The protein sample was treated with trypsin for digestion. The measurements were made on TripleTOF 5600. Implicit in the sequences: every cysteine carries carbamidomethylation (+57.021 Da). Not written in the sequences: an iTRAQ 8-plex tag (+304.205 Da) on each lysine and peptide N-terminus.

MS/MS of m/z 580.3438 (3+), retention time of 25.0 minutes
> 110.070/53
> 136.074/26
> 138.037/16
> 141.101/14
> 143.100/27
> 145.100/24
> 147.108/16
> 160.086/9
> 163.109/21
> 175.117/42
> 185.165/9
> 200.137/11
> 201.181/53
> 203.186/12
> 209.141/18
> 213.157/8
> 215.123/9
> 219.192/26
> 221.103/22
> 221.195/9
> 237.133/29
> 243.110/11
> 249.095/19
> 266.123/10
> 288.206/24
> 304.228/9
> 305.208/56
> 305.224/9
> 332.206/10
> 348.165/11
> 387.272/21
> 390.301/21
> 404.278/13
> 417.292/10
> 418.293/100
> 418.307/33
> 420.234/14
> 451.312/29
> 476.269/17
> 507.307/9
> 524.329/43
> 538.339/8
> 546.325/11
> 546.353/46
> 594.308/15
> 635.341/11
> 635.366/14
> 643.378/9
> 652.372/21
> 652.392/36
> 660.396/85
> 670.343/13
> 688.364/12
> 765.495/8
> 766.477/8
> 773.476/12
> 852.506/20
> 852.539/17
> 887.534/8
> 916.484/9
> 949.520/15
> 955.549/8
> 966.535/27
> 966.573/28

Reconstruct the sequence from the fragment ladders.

With a charge of 3+, the precursor at m/z 580.3438 amounts to 1738.010 Da as a neutral molecule.

Start at 19.018 (water plus a proton) and follow the y series from the C-terminus:
y1 175.117: +156.099 = R
y2 288.206: +113.089 = L/I
y3 387.272: +99.066 = V
y4 524.329: +137.057 = H
y5 652.392: +128.063 = Q
y7 852.506: +200.114 = a gap that fits L/I + S, or T + V (order open)
y8 966.535: +114.029 = N
Whole peptide (MH+) minus the last y ion: 772.48 = an unassigned stretch

b ions in order from the N-terminus, measured from a proton (1.007):
b1 418.293: +417.286 = L/I with the terminal +304.21
b2 546.353: +128.060 = Q
b3 660.396: +114.043 = N
b4 773.476: +113.080 = L/I
b5 887.534: +114.058 = N

Sequence with mass gaps: LQNLN<200.114>QHVLR. Any L could be I.

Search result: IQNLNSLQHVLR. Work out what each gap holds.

The gap of 200.114 is SL, calculated 200.116.
Its calculated mass is 1738.016 Da, and the precursor gives 1738.010.

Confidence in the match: almost certain
Fragment assignments: 418.293 (b(1)); 660.396 (b(3)); 110.070 (immonium H); 546.353 (b(2)); 524.329 (y(4)); 175.117 (y(1)); 652.392 (y(5)); 237.133 (HV internal); 966.535 (y(8)); 288.206 (y(2)); 390.301 (a(1)); 652.372 (y(11)-H2O++); 387.272 (y(3)); 852.506 (y(7)); 209.141 (HV-CO internal); 949.520 (y(8)-NH3); 635.366 (y(5)-NH3); 773.476 (b(4)); 243.110 (QN internal); 266.123 (QH internal); 185.165 (VL-CO internal); 507.307 (y(4)-NH3); 643.378 (b(3)-NH3); 213.157 (VL internal); 887.534 (b(5))